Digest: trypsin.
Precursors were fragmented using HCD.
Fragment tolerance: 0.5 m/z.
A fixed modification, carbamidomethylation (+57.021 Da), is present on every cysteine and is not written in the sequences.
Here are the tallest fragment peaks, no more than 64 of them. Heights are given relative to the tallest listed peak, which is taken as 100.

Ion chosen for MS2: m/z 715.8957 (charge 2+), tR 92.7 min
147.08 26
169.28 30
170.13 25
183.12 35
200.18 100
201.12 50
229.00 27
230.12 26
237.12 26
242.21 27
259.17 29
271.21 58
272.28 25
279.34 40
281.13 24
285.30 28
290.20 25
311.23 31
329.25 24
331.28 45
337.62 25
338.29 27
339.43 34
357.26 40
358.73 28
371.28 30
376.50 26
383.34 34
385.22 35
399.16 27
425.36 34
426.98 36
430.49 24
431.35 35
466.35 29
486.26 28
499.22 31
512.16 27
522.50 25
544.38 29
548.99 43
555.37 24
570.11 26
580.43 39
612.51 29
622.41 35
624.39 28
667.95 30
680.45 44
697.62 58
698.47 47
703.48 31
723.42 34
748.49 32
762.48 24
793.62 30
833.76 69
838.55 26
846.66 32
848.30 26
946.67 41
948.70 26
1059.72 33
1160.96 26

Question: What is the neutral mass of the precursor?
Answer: 1429.777 Da [(m/z − 1.00728) × 2].

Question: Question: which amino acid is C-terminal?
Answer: It is lysine (K).

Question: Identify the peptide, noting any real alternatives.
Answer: AQATLLSTLENAAK
Match confidence: 0.98

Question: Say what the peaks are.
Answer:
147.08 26 y1
169.28 30 ?
170.13 25 ?
183.12 35 ?
200.18 100 b2
201.12 50 ?
229.00 27 ?
230.12 26 ?
237.12 26 ?
242.21 27 ?
259.17 29 ?
271.21 58 b3
272.28 25 ?
279.34 40 ?
281.13 24 ?
285.30 28 ?
290.20 25 ?
311.23 31 ?
329.25 24 ?
331.28 45 ?
337.62 25 ?
338.29 27 ?
339.43 34 ?
357.26 40 ?
358.73 28 ?
371.28 30 ?
376.50 26 ?
383.34 34 ?
385.22 35 y4-H2O
399.16 27 ?
425.36 34 ?
426.98 36 ?
430.49 24 ?
431.35 35 ?
466.35 29 ?
486.26 28 ?
499.22 31 ?
512.16 27 ?
522.50 25 ?
544.38 29 ?
548.99 43 ?
555.37 24 ?
570.11 26 ?
580.43 39 b6-H2O
612.51 29 ?
622.41 35 ?
624.39 28 ?
667.95 30 ?
680.45 44 y13²⁺
697.62 58 ?
698.47 47 ?
703.48 31 ?
723.42 34 ?
748.49 32 ?
762.48 24 ?
793.62 30 ?
833.76 69 ?
838.55 26 ?
846.66 32 ?
848.30 26 ?
946.67 41 y9
948.70 26 ?
1059.72 33 y10
1160.96 26 ?

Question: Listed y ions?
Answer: y1, y9, y10 and y13.